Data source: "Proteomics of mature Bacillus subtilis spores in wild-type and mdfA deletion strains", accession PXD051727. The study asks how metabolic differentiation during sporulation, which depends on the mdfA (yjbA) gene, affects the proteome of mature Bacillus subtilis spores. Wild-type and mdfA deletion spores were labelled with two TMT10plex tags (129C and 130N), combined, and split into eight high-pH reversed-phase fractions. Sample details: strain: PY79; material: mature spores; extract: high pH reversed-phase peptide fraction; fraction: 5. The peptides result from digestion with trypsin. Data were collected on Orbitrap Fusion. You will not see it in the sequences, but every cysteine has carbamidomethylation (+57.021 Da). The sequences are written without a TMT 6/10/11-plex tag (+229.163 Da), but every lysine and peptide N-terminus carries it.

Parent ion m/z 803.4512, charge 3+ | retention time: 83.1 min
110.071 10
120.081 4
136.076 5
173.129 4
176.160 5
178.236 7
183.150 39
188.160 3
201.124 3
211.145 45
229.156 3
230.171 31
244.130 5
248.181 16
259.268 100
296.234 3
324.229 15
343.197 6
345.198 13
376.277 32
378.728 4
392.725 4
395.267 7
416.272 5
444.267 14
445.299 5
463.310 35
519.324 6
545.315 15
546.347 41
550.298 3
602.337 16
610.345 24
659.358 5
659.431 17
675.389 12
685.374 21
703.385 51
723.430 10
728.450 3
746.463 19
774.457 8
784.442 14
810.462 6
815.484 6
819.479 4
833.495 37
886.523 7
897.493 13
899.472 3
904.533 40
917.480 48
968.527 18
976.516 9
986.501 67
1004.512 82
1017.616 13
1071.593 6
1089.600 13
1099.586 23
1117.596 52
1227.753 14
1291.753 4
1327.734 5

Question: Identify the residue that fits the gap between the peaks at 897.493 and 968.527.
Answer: The match is alanine (A): gap 71.034, residue mass 71.037.

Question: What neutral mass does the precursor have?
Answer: 2407.332 Da, obtained as 3 × (m/z − 1.00728).

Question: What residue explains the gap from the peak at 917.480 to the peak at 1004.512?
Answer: Taking the difference yields 87.032, in agreement with serine (S), residue mass 87.032.

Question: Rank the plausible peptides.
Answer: DVTGTVN[Deamidated]SIPLIASSIM[Oxidation]SK
ID confidence: high

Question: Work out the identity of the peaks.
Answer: 173.13 is internal VT-CO; 183.15 is internal IP-CO; 201.12 is internal VT; 211.15 is internal IP; 230.17 is intact tag; 324.23 is internal IPL; 345.20 is b(1); 376.28 is y(1); 395.27 is internal PLIA; 416.27 is a(2); 444.27 is b(2); 445.30 is y(2)-H2O; 463.31 is y(2); 545.32 is b(3); 546.35 is y(3)-CH4SO; 602.34 is b(4); 610.35 is y(3); 659.43 is y(4)-CH4SO; 675.39 is a(5); 685.37 is b(5)-H2O; 703.39 is b(5); 723.43 is y(4); 746.46 is y(5)-CH4SO; 784.44 is b(6)-H2O; 810.46 is y(5); 833.50 is y(6)-CH4SO; 897.49 is y(6); 899.47 is b(7)-H2O; 904.53 is y(7)-CH4SO; 917.48 is b(7); 968.53 is y(7); 976.52 is a(8); 986.50 is b(8)-H2O; 1004.51 is b(8); 1017.62 is y(8)-CH4SO; 1089.60 is a(9); 1099.59 is b(9)-H2O; 1117.60 is b(9); 1227.75 is y(10)-CH4SO; 1291.75 is y(10); 1327.73 is b(11)

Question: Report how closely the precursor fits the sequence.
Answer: We calculate m/z 803.4501, so the error is +1.3 ppm.

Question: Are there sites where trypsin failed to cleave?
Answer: No site was missed.